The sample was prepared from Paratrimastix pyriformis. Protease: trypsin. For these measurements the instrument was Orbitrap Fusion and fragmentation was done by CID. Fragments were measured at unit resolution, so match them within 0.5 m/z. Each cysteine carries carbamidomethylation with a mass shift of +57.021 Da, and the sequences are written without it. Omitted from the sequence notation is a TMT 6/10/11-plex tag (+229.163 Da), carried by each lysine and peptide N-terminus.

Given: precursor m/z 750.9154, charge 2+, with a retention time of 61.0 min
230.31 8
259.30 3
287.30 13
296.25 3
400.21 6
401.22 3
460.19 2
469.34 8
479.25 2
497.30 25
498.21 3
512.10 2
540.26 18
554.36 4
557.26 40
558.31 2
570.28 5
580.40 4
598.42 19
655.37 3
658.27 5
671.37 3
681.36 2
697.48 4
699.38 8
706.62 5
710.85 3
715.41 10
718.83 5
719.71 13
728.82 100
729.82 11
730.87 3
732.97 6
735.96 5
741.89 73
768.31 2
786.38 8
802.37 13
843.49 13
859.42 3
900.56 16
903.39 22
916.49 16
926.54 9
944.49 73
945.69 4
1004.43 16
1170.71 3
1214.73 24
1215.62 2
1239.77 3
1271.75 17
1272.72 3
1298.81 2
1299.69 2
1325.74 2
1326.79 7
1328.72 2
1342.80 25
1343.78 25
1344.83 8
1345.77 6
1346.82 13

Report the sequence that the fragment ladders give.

Charge 2+ and m/z 750.9154 put the neutral mass of the precursor at 1499.816 Da.

Beginning at water plus a proton (19.018), read the y ions from the C-terminus:
y ion 460.19: +441.17 = an unresolved gap
y ion 557.26: +97.07 = P
y ion 658.27: +101.01 = T
y ion 715.41: +57.14 = G
y ion 802.37: +86.96 = S
y ion 903.39: +101.02 = T
y ion 1004.43: +101.04 = T
y ion 1214.73: +210.30 = a mass that would fit L/I + P
Step from the last y ion to MH+: 286.09 = G with the terminal +229.16

b series (read from the N-terminus; start 1.007, a proton):
b1 287.30: +286.29 = G with the terminal +229.16
b3 497.30: +210.00 = a mass that would fit L/I + P
b4 598.42: +101.12 = T
b5 699.38: +100.96 = T
b6 786.38: +87.00 = S
b7 843.49: +57.11 = G
b8 944.49: +101.00 = T
b ion 1239.77: +295.28 = an unresolved gap
b ion 1326.79: +87.02 = S
Delta (MH+ - H2O - last b): 156.02 = R

Between the cleavages of b 1239.77 and y 460.19, by the precursor mass: 198.13 = a mass that would fit P + T, or V + V

The steps fix G[210.00]TTSGTP[198.13]SR, where a mass stands for residues that they leave open.

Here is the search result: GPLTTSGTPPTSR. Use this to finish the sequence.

The gap of 210.00 is PL, calculated 210.137.
The gap of 198.13 is PT, calculated 198.100.
Calculated mass 1499.815 Da; observed 1499.816 Da.

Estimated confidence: 99%
Peak labels:
- y4+, 460.19
- y5+, 557.26
- y6+, 658.27
- y7+, 715.41
- y8+, 802.37
- y9+, 903.39
- y10+, 1004.43
- y12+, 1214.73
- b1+, 287.30
- b3+, 497.30
- b4+, 598.42
- b5+, 699.38
- b6+, 786.38
- b7+, 843.49
- b8+, 944.49
- b11+, 1239.77
- b12+, 1326.79
- y5-NH3+, 540.26
- y7-H2O+, 697.48
- b3-H2O+, 479.25
- b4-H2O+, 580.40
- b5-H2O+, 681.36
- b8-H2O+, 926.54
- a1+, 259.30
- a3+, 469.34
- a4+, 570.28
- a5+, 671.37
- a8+, 916.49
- p-H2O++, 741.89
- b3+ 13C, 498.21
- y5+ 13C, 558.31
- y12+ 13C, 1215.62